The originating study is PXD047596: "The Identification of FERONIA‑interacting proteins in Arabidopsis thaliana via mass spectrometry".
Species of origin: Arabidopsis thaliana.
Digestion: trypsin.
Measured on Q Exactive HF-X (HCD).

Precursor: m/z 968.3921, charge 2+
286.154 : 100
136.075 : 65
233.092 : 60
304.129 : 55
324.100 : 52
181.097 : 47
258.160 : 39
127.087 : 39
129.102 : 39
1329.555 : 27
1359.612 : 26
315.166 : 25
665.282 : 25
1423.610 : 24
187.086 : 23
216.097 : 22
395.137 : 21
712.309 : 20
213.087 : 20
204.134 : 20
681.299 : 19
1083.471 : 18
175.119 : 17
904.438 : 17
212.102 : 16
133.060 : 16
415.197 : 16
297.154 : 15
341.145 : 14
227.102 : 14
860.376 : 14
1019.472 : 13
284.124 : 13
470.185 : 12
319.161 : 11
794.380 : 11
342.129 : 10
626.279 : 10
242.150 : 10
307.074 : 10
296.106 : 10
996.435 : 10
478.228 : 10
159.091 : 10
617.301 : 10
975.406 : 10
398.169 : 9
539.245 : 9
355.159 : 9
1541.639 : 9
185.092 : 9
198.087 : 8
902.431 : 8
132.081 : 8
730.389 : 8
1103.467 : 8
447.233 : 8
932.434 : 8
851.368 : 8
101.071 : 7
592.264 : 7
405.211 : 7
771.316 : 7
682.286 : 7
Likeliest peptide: YC[Carbamidomethyl]APDPEQDFSSGYDGK
Est. probability: 99%
Mods: carbamidomethylation on C2; Matched intensity: 32%; Cleavages seen: 10 of 16; Measured neutral mass: 1934.770 Da
Peak assignments: y2 (204.13), y3 (319.16), y5 (539.25), y6 (626.28), y8 (860.38), y9 (975.41), y10 (1103.47), y12 (1329.56), y12++ (665.28), y14 (1541.64), y14++ (771.32), b2 (324.10), b3 (395.14), y1-H2O (129.10), a2 (296.11), internal APD (284.12), internal DPE (342.13), internal PEQ (355.16), internal DPEQ (470.19), imm(Q) (101.07), imm(Y) (136.08)